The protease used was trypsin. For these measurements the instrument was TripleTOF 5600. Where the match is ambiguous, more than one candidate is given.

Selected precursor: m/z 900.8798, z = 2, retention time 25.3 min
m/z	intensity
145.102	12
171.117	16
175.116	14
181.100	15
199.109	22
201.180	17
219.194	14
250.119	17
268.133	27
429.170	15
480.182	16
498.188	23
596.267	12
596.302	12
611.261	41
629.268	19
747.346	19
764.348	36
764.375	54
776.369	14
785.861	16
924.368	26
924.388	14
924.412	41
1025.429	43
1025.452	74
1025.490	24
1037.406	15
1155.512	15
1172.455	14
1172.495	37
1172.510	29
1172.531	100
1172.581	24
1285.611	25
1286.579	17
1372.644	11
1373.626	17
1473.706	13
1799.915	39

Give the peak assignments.
175.116,y1
596.267,y5
764.375,y7
924.388,y8
1025.452,y9
1172.510,y10
1285.611,y11
1372.644,y12
1473.706,y13
785.861,y14(2+)
429.170,b4
629.268,b6
776.369,b7
1037.406,b9
747.346,y7-17
1155.512,y10-17
498.188,b5-18
611.261,b6-18
171.117,internal PT-28
181.100,internal PT-18
199.109,internal PT
1373.626,y12 13C

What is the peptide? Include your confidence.
DDPTSLFTC[+57.0215]PAGSNYR
Conf.: 99%

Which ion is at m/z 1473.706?
m/z 1473.706 = y13; the last 13 residues (TSLFTCPAGSNYR), charge 1+.